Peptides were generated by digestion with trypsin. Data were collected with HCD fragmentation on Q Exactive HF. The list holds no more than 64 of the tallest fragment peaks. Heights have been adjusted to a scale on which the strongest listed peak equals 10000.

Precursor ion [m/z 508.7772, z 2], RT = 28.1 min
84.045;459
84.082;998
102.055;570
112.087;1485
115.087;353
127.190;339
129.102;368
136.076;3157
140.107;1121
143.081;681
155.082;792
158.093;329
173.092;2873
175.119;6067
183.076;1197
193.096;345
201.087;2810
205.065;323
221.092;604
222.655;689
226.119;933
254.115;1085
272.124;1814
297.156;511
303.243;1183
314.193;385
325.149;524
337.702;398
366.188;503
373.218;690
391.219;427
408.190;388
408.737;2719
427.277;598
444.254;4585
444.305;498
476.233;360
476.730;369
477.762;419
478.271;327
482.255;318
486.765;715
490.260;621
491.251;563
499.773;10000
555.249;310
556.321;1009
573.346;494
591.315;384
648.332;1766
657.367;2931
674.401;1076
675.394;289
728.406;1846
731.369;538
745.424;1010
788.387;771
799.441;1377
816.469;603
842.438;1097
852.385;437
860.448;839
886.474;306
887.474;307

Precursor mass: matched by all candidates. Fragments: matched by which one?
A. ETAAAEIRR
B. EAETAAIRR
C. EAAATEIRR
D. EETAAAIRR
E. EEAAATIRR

Selected: C, EAAATEIRR. The b and y ions that match come to 5 for A, 7 for B, 13 for C, 4 for D and 4 for E.

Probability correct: 99%
Ions assigned:
175.119	y1+
444.305	y3+
573.346	y4+
674.401	y5+
337.702	y5++
745.424	y6+
373.218	y6++
816.469	y7+
408.737	y7++
444.254	y8++
201.087	b2+
272.124	b3+
842.438	b8+
158.093	y1-NH3+
314.193	y2-NH3+
427.277	y3-NH3+
556.321	y4-NH3+
657.367	y5-NH3+
728.406	y6-NH3+
799.441	y7-NH3+
183.076	b2-H2O+
254.115	b3-H2O+
325.149	b4-H2O+
555.249	b6-H2O+
102.055	a1+
173.092	a2+
499.773	precursor-H2O++
115.087	AA-CO internal
143.081	AA internal
84.045	Imm-E-H2O
112.087	Imm-R-NH3